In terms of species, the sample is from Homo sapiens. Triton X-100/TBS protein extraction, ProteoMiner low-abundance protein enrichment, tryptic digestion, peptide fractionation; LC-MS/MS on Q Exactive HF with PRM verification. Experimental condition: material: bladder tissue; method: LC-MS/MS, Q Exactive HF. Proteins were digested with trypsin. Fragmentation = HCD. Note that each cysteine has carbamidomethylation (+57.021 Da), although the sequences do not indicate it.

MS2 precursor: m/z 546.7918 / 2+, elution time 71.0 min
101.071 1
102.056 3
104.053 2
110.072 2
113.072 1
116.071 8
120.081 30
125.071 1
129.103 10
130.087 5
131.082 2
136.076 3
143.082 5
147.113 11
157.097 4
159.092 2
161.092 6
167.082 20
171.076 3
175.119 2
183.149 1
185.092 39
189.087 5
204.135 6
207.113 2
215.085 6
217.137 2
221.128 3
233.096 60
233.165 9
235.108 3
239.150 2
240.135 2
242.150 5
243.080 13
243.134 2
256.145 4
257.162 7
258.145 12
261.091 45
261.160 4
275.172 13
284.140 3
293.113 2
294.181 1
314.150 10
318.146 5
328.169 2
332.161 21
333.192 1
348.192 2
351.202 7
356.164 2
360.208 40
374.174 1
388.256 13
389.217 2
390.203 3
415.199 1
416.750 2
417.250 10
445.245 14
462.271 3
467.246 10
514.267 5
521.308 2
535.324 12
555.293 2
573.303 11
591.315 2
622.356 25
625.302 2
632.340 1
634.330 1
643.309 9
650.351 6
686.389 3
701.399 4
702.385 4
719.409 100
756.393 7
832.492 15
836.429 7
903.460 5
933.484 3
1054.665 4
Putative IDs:
  EMLPSFLQK: firm, 99%
Mods: none; Molecular formula: C50H81N11O14S; Theoretical neutral mass: 1091.5685 Da; Error: +0.5 ppm; Share of listed intensity explained: 77%; Source protein: Oxysterol-binding protein-related protein 1 (OSBPL1A, Q9BXW6); Location: 392-400; Organism: Homo sapiens; Measured neutral mass: 1091.569 Da
Fragment matches: 101.071 -> Imm-Q | 102.056 -> a1 | 104.053 -> Imm-M | 120.081 -> Imm-F | 129.103 -> y1-H2O | 130.087 -> y1-NH3 | 147.113 -> y1 | 157.097 -> PS-CO internal | 167.082 -> PS-H2O internal | 185.092 -> PS internal | 207.113 -> SF-CO internal | 233.096 -> a2 | 233.165 -> FL-CO internal | 235.108 -> SF internal | 242.150 -> LQ internal | 243.080 -> b2-H2O | 257.162 -> y2-H2O | 258.145 -> y2-NH3 | 261.091 -> b2 | 261.160 -> FL internal | 275.172 -> y2 | 314.150 -> PSF-H2O internal | 332.161 -> PSF internal | 348.192 -> SFL internal | 351.202 -> y6-H2O^2 | 356.164 -> b3-H2O | 360.208 -> y6^2 | 374.174 -> b3 | 388.256 -> y3 | 389.217 -> FLQ internal | 416.750 -> y7^2 | 445.245 -> LPSF internal | 535.324 -> y4 | 573.303 -> PSFLQ internal | 622.356 -> y5 | 701.399 -> y6-H2O | 702.385 -> y6-NH3 | 719.409 -> y6 | 832.492 -> y7